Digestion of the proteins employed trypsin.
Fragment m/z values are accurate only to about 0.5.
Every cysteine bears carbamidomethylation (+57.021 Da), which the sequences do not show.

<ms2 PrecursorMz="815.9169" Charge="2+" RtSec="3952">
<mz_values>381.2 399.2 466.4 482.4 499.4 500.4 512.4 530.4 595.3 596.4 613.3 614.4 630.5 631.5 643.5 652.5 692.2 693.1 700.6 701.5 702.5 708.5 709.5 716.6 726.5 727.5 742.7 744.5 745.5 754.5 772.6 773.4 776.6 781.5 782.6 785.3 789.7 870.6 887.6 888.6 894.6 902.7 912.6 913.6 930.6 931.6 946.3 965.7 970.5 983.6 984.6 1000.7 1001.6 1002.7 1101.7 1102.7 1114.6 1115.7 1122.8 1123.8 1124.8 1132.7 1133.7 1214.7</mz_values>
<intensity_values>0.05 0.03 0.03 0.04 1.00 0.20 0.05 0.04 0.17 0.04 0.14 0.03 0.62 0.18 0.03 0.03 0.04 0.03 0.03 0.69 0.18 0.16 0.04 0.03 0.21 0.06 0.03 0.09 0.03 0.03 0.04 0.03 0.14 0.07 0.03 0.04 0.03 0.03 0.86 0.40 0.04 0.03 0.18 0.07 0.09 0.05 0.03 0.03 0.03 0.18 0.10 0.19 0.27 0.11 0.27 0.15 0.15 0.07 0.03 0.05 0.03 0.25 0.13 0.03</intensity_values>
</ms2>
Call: EGTEITLWAMPVQR
Reliability: 99%
Modifications: none
Elemental formula: C72H115N19O22S
Calculated monoisotopic mass: 1629.8185 Da
Precursor mass error: +0.5 ppm
Matched intensity: 82%
Cleavages seen: 7 of 13
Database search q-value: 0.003
Precursor neutral mass: 1629.819 Da
Order taken from the database: E1-E4, P11-R14
Marked peaks:
b4-H2O: 399.2
y4-NH3: 482.4
y4: 499.4
y4+i: 500.4
b5-H2O: 512.4
b5: 530.4
b6-H2O: 613.3
y5: 630.5
y6: 701.5
y6+i: 702.5
b7-H2O: 726.5
b7-H2O+i: 727.5
b7: 744.5
b7+i: 745.5
y7-NH3: 870.6
y7: 887.6
y7+i: 888.6
b8-H2O: 912.6
b8-H2O+i: 913.6
b8: 930.6
b8+i: 931.6
b9-H2O: 983.6
b9-H2O+i: 984.6
y8: 1000.7
b9: 1001.6
b9+i: 1002.7
y9: 1101.7
y9+i: 1102.7
b10-H2O: 1114.6
b10-H2O+i: 1115.7
b10: 1132.7
b10+i: 1133.7
y10: 1214.7